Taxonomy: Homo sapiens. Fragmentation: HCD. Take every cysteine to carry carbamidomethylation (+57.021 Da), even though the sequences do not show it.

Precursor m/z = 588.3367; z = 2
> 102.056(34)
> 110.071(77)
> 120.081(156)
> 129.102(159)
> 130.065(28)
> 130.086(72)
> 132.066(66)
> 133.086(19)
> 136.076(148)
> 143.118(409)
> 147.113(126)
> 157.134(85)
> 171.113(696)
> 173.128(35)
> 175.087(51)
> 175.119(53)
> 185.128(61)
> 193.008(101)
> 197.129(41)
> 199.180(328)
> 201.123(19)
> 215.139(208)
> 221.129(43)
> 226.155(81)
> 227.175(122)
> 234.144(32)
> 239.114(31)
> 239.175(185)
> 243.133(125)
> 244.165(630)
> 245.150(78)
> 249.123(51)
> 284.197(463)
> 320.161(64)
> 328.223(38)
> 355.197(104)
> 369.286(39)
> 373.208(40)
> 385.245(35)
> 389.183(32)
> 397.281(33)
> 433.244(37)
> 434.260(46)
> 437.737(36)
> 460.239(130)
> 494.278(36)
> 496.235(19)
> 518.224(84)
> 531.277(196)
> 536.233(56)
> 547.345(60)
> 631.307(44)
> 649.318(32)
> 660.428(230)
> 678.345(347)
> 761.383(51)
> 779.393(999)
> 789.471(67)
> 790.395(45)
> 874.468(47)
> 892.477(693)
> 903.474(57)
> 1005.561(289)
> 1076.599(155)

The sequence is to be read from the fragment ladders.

Precursor m/z 588.3367, charge 2+, neutral mass 1174.659 Da.

y ladder, starting at 19.018 for water plus a proton, read from the C-terminus:
y1 147.113: +128.095 = K
y2 244.165: +97.052 = P
y3 373.208: +129.043 = E
y4 460.239: +87.031 = S
y5 531.277: +71.038 = A
y6 678.345: +147.068 = F
y7 779.393: +101.048 = T
y8 892.477: +113.084 = L/I
y9 1005.561: +113.084 = L/I
y10 1076.599: +71.038 = A
Spacing between the final y ion and MH+: 99.07 = V

b fragments, read from the N-terminus, starting with one proton (1.007):
b2 171.113: +170.106 = a gap that may be A + V, or G + L/I (this step gives no order)
b3 284.197: +113.084 = L/I
b4 397.281: +113.084 = L/I

Match: VAIITFASEPK, calculated mass 1174.660 Da. Caveat: nothing in these steps tells L from I.

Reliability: 99%
Annotated peaks: immonium E 102.056, immonium F 120.081, y1-H2O 129.102, y1-NH3 130.086, a2 143.118, y1 147.113, internal AI-CO 157.134, b2 171.113, internal AI 185.128, internal IT-H2O 197.129, internal II-CO 199.180, internal IT 215.139, internal TF-CO 221.129, y2-H2O 226.155, internal II 227.175, y2 244.165, internal TF 249.123, b3 284.197, internal TFA 320.161, internal IIT 328.223, y3-H2O 355.197, a4 369.286, y3 373.208, b4 397.281, internal ITFA 433.244, y8-H2O^2 437.737, y4 460.239, y9-H2O^2 494.278, y5 531.277, y6 678.345, y7-H2O 761.383, y7 779.393, y8-H2O 874.468, y8 892.477, y9 1005.561, y10 1076.599